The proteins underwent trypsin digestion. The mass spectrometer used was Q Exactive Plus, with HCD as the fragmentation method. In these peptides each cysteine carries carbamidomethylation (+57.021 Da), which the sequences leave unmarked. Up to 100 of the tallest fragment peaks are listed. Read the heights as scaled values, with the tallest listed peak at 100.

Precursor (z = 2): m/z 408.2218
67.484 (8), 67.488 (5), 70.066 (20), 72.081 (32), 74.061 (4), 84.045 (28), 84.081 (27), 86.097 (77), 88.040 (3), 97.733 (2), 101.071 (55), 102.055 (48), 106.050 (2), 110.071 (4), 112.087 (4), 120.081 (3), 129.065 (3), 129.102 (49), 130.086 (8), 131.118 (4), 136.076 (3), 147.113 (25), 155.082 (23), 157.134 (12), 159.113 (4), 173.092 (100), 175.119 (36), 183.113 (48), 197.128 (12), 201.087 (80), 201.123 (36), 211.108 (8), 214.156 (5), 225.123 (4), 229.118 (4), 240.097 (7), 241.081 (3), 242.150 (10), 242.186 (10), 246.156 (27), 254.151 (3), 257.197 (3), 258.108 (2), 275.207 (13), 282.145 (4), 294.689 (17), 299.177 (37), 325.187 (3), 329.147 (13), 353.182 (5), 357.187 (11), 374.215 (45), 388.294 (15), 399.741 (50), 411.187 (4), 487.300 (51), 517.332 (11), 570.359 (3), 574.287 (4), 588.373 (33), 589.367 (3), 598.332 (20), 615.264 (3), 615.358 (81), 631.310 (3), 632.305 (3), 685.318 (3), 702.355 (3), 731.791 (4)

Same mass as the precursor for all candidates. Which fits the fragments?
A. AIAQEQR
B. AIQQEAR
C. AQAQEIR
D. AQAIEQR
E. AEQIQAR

Answer: E
Matching the b and y ions to the spectrum gives 2 for A, 3 for B, 1 for C, 1 for D and 7 for E.

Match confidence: high
Peaks accounted for: [(84.045, "Imm-E-H2O"), (86.097, "Imm-L/I"), (101.071, "Imm-Q"), (102.055, "Imm-E"), (112.087, "Imm-R-NH3"), (173.092, "a2+"), (175.119, "y1+"), (201.087, "b2+"), (214.156, "internal QI-CO"), (240.097, "internal EQ-H2O"), (242.150, "internal QI"), (246.156, "y2+"), (258.108, "internal EQ"), (329.147, "b3+"), (357.187, "y3-NH3+"), (374.215, "y3+"), (487.300, "y4+"), (598.332, "y5-NH3+"), (615.358, "y5+")]